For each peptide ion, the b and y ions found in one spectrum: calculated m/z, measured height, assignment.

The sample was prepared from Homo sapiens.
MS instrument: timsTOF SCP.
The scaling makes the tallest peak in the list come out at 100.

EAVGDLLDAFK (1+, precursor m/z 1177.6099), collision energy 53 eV
365.218  64 y3
472.204  79 b5
480.245  40 y4
585.288  37 b6
593.329  39 y5
698.372  21 b7
706.413  33 y6
813.399  34 b8
878.462  35 y8
884.436  69 b9
1031.504  100 b10
1048.567  31 y10

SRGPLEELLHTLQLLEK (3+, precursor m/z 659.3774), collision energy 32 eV
491.290  76 y8^2+
566.809  55 b10^2+
604.374  100 y10^2+
630.382  42 y5
640.341  72 b6
733.417  31 y12^2+
737.904  86 b13^2+
743.466  8 y6
769.384  22 b7
794.446  85 b14^2+
844.514  92 y7
981.573  72 y8
995.552  60 b9

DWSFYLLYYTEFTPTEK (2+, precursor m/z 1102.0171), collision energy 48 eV
377.203  50 y3
389.146  45 b3
474.256  100 y4
536.214  26 b4
575.304  38 y5
699.277  46 b5
722.372  27 y6
812.361  55 b6
851.415  39 y7
925.445  45 b7
952.462  38 y8
1088.509  27 b8
1115.526  35 y9
1251.572  20 b9
1278.589  35 y10
1391.673  25 y11
1504.757  23 y12

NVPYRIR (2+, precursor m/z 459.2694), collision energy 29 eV
214.119  25 b2
288.203  37 y2
444.304  22 y3
607.367  35 y4
630.336  32 b5
704.420  100 y5
743.420  6 b6
803.489  10 y6

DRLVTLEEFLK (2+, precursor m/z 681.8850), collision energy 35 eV
260.197  27 y2
407.265  82 y3
484.288  35 b4
536.308  68 y4
585.336  55 b5
665.350  41 y5
698.420  100 b6
778.435  37 y6
827.462  59 b7
956.505  63 b8
978.551  35 y8
1103.573  6 b9
1216.657  36 b10

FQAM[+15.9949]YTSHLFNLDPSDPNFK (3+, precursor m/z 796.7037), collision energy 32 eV
494.207  74 b4
505.277  89 y4
678.806  100 b11^2+
804.389  74 y7
1021.470  77 y17^2+
1032.500  61 y9
1056.988  93 y18^2+

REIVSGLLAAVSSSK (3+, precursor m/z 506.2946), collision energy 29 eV
234.145  45 y2
321.177  24 y3
399.235  35 b3
408.209  10 y4
498.303  32 b4
578.314  32 y6
642.357  100 b6
642.370  21 b13^2+
649.352  40 y7
755.441  31 b7
762.436  21 y8
868.525  11 b8
939.562  4 b9
1010.599  27 b10

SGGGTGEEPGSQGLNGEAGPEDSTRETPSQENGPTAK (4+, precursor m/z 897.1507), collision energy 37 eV
360.151  26 b5
514.754  100 y10^2+
546.215  42 b7
675.258  92 b8
716.357  38 y7
772.311  39 b9
801.890  61 y15^2+
916.364  43 b11
972.451  72 y18^2+
1000.961  67 y19^2+
1028.501  16 y10
1036.480  55 y20^2+
1044.423  52 b12
1101.444  30 b13
1214.528  47 b14